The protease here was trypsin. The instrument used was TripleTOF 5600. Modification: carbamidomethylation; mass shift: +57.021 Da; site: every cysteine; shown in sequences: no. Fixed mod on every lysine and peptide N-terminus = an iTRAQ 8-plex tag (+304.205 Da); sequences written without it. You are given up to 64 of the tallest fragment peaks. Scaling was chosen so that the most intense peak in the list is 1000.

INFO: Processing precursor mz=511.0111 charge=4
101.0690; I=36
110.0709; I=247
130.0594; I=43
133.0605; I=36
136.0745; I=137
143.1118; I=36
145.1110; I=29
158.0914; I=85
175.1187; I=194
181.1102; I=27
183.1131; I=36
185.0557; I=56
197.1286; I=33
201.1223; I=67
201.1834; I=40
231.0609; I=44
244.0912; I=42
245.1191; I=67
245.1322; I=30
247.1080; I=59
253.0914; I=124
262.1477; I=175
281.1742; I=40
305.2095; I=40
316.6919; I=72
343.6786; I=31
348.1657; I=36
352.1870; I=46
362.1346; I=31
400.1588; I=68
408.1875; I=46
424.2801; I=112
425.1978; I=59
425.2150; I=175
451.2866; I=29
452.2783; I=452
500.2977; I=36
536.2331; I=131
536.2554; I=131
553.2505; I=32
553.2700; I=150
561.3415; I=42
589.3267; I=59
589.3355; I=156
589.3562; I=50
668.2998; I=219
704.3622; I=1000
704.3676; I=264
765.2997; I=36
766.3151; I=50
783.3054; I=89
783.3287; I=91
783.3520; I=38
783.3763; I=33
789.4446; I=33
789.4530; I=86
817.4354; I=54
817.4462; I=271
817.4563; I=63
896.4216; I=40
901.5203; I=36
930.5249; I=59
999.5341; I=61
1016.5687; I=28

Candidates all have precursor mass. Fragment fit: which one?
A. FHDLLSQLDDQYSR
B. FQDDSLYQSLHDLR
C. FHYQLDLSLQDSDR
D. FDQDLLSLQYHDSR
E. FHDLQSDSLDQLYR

A, which is FHDLLSQLDDQYSR. b and y ions matched: 12 for A, 2 for B, 3 for C, 3 for D and 5 for E.

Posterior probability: 99%
Peak labels:
y1 +R 175.1187
y2 +S 262.1477
y3 +Y 425.2150
y4 +Q 553.2700
y5 +D 668.2998
y6 +D 783.3287
y7 +L 896.4216
b1 +F 452.2783
b2 +H 589.3355
b3 +D 704.3676
b4 +L 817.4462
b5 +L 930.5249
y1-NH3 158.0914
y3-NH3 408.1875
y4-NH3 536.2554
y6-NH3 766.3151
b3-H2O 2+ 343.6786
a1 424.2801
a2 561.3415
a4 789.4530
int. LS-H2O 183.1131
int. LS 201.1223
int. DD 231.0609
int. DQ 244.0912
int. HD 253.0914
imm. Q 101.0690
imm. H 110.0709
imm. Y 136.0745
tag ion 305.2095